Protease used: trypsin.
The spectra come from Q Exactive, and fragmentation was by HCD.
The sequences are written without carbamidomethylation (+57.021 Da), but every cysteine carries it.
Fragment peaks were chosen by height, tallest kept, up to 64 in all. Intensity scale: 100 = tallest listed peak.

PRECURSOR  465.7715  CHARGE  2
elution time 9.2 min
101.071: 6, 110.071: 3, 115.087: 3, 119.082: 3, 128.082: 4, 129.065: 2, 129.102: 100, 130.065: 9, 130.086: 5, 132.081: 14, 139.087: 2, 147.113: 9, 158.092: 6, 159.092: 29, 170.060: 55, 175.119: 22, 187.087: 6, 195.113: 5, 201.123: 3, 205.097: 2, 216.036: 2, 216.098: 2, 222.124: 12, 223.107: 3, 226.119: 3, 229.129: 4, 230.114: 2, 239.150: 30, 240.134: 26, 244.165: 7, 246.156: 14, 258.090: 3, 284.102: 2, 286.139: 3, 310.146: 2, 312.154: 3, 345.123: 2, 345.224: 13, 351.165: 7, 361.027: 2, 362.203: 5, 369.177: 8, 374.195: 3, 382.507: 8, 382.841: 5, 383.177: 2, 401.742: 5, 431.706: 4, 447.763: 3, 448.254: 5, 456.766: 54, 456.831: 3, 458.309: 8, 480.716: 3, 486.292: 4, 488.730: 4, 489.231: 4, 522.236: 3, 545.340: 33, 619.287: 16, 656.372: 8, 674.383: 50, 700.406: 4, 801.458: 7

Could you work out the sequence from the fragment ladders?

The precursor ion (m/z 465.7715, charge 2+) has a neutral mass of 929.528 Da.

Beginning at water plus a proton (19.018), read the y ions from the C-terminus:
y1 175.119: +156.101 = R
y2 246.156: +71.037 = A
y3 345.224: +99.068 = V
y4 458.309: +113.085 = L/I
y5 545.340: +87.031 = S
y6 674.383: +129.043 = E
MH+ exceeds the last y ion by 256.15, corresponding to tentatively K + Q, order unknown

The steps fix [256.15]ESLVAR, where a mass stands for residues that they leave open. L stands for leucine or isoleucine, which have the same mass.

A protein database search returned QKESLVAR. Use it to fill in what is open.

256.15 Da is QK, whose residues add up to 256.154.
The peptide's calculated mass is 929.529 Da.

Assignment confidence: 99%
Fragment matches: a1 101.071, y1-NH3 158.092, y1 175.119, internal SL 201.123, y2-NH3 229.129, b2-H2O 239.150, b2-NH3 240.134, y2 246.156, y3 345.224, b3-NH3 369.177, y7^2 401.742, p-H2O^2 456.766, y4 458.309, y5 545.340, y6-H2O 656.372, y6 674.383